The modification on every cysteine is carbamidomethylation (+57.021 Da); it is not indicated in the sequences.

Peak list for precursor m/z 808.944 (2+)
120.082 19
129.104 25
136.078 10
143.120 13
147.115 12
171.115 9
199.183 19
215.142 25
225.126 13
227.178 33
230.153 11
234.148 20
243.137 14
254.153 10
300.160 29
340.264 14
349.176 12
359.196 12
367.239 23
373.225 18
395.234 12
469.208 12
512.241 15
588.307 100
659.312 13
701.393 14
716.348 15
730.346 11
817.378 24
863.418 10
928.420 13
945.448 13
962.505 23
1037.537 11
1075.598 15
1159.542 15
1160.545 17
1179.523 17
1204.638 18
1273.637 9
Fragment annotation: 147.115 (y1 +K); 588.307 (y5); 701.393 (y6 +I); 962.505 (y8 +NF); 1075.598 (y9 +I); 1204.638 (y10 +E); 243.137 (b2 +EL); 300.160 (b3 +G); 129.104 (y1-H2O); 225.126 (b2-H2O); 395.234 (b4-H2O); 215.142 (a2); 143.120 (internal LG-CO); 171.115 (internal LG); 120.082 (immonium F)
Peptide matches:
#1 ELGIEINFIPTNEK: 99%
Chemical formula: C73H117N17O24 | Calculated monoisotopic mass: 1615.8457 Da | Bonds covered: 8 of 13 | Organism: Carnobacterium maltaromaticum | Neutral mass: 1615.873 Da | Stretches of unproven order: E1-L2, N7-F8, P10-E13
Probably co-isolated: TKEPGAGGEPLLLDVQSAFYDSK/3 at m/z 808.09, with 230.153 (b2); 234.148 (y2); 349.176 (y3); 359.196 (b3); 512.241 (y4); 659.312 (y5); 730.346 (y6); 817.378 (y7); 945.448 (y8); 1037.537 (b11); 1159.542 (y10)

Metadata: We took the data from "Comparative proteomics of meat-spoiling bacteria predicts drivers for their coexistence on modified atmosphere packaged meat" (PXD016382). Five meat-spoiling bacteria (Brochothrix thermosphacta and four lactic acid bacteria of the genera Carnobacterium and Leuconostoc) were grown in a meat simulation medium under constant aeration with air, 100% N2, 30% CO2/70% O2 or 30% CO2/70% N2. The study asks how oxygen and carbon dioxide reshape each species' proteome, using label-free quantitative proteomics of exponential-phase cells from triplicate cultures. Experimental condition: material: bacterial cells; medium: meat simulation medium; time: exponential growth phase. The digest was prepared with trypsin. MS2 spectra: HCD, acquired on Q Exactive HF-X.